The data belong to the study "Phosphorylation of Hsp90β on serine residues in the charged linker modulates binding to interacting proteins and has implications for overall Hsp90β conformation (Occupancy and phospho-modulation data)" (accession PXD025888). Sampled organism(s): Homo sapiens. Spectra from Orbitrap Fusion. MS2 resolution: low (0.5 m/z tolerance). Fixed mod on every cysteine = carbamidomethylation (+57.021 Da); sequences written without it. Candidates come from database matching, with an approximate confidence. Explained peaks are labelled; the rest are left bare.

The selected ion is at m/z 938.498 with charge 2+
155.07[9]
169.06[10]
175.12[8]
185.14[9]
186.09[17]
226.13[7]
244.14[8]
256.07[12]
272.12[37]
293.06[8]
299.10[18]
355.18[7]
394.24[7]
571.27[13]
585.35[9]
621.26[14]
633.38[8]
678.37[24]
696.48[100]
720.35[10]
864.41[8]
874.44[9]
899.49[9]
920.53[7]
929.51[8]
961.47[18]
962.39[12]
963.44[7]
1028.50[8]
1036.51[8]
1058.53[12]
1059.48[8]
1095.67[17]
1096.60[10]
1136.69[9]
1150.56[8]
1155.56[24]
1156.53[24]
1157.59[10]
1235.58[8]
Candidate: unknown
Precursor neutral mass: 1874.981 Da